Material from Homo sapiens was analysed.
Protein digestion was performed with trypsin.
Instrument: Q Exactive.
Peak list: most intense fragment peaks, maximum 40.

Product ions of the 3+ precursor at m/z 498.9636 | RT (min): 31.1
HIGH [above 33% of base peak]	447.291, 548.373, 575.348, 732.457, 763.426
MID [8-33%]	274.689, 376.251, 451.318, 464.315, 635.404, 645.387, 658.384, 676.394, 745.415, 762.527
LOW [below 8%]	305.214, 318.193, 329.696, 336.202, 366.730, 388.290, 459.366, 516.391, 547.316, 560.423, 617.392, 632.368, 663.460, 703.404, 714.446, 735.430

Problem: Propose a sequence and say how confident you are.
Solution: [TMTpro]-AAQTSPSPK[TMTpro]
ID confidence: 0.99
Alternative assignments: none

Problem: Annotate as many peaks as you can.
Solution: 451.318 = y1, 548.373 = y2, 274.689 = y2^2, 635.404 = y3, 732.457 = y4, 366.730 = y4^2, 376.251 = b1, 447.291 = b2, 575.348 = b3, 676.394 = b4, 763.426 = b5, 617.392 = y3-18, 714.446 = y4-18, 658.384 = b4-18, 745.415 = b5-18, 735.430 = a5, 305.214 = cleaved tag

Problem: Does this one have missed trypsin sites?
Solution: Zero.

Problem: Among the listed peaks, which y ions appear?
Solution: y1, y2, y3 and y4.

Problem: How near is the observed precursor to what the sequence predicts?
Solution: Calc. m/z 498.9639, error -0.6 ppm.